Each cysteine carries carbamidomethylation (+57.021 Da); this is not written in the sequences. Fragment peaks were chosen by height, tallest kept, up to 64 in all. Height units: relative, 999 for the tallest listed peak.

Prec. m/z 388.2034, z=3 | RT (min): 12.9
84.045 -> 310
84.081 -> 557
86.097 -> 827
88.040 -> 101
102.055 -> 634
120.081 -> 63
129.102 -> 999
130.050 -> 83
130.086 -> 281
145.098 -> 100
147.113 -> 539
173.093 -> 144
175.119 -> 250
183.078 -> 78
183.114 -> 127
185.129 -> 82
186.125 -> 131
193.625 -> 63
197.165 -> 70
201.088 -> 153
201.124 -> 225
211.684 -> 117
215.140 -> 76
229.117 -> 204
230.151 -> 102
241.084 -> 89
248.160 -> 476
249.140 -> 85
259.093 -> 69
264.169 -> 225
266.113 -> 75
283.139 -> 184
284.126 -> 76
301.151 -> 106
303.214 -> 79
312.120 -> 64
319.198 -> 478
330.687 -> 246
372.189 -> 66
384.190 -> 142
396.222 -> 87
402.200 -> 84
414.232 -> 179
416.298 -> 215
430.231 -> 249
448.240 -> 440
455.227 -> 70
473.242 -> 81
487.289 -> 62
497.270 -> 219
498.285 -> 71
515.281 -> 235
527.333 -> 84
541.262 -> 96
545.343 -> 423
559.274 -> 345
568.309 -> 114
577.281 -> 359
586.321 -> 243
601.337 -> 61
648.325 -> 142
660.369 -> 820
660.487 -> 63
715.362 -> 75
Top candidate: DGKITAEEATK
ID confidence: 0.99
Modifications: none | Elemental formula: C48H83N13O20 | Calculated mass: 1161.5877 Da | Mass error: +0.5 ppm | Intensity explained: 68% | Backbone bonds with an ion: 8 of 10 | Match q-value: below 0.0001 | From protein: ATP-dependent 6-phosphofructokinase, muscle type (Pfkm, P47857) | Taxon: Mus musculus | Precursor neutral mass: 1161.588 Da
Annotation: [(84.045, "imm. E-H2O"), (84.081, "imm. K-NH3"), (86.097, "imm. L/I"), (88.040, "a1"), (102.055, "imm. E"), (129.102, "y1-H2O"), (130.086, "y1-NH3"), (145.098, "internal TA-CO"), (147.113, "y1"), (173.093, "internal TA"), (183.078, "internal AE-H2O"), (186.125, "internal GK"), (201.088, "internal AE"), (215.140, "internal IT"), (230.151, "y2-H2O"), (248.160, "y2"), (249.140, "b5-H2O^2+"), (259.093, "internal EE"), (283.139, "b3-H2O"), (284.126, "b3-NH3"), (301.151, "b3"), (319.198, "y3"), (396.222, "b4-H2O"), (414.232, "b4"), (430.231, "y4-H2O"), (448.240, "y4"), (487.289, "a5"), (497.270, "b5-H2O"), (515.281, "b5"), (559.274, "y5-H2O"), (568.309, "b6-H2O"), (577.281, "y5"), (586.321, "b6"), (648.325, "y6"), (715.362, "b7")]

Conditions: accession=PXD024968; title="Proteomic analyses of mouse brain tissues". Organism(s): Mus musculus. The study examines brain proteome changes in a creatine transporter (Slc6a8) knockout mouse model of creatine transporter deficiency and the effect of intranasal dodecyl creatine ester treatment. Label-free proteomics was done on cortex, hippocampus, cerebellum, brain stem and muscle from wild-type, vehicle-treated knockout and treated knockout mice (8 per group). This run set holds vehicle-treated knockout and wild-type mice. The protease used was trypsin. These are HCD spectra acquired on Q Exactive HF.